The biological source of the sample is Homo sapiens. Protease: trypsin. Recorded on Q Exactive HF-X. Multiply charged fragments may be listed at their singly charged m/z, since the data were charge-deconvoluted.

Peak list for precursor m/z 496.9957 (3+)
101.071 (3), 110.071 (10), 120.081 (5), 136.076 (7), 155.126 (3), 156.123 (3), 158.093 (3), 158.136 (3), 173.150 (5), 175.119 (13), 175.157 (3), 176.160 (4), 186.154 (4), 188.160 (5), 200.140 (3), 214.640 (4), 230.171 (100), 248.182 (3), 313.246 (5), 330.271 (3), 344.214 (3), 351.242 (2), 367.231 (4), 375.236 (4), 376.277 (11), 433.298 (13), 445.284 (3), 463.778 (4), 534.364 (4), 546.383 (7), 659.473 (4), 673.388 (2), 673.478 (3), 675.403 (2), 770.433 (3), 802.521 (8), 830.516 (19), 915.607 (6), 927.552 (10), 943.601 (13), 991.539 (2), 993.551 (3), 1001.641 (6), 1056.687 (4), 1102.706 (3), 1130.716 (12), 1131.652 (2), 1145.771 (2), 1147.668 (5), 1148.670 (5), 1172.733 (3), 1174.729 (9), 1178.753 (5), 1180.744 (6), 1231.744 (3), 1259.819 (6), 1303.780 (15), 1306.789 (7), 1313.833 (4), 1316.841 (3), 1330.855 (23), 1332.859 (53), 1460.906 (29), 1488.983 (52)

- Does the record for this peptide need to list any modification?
  Reportable modification: yes; a TMT 6/10/11-plex tag on the N-terminus, a TMT 6/10/11-plex tag on K2 and a TMT 6/10/11-plex tag on K7.

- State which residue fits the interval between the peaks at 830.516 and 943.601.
  The residue matching the gap of 113.085 is leucine or isoleucine (L/I), residue mass 113.084.

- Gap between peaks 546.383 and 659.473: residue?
  The peaks are 113.090 apart, matching leucine or isoleucine (L/I) with residue mass 113.084.

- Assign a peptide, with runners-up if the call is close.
  #1 (tmt)-NK(tmt)ELIGK(tmt): high

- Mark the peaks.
  230.171 = tag ion | 344.214 = b1+ | 351.242 = b2++ | 376.277 = y1+ | 433.298 = y2+ | 546.383 = y3+ | 659.473 = y4+ | 673.478 = a2+ | 802.521 = a3+ | 830.516 = b3+ | 915.607 = a4+ | 943.601 = b4+ | 1056.687 = b5+ | 1145.771 = y6+ | 1488.983 = parent+

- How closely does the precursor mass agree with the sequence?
  The calculated m/z equals 496.9954; accordingly, the error equals +0.6 ppm.

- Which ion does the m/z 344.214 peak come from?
  m/z: 344.214 | Ion: b1+ | Description: the first residue (N), charge 1+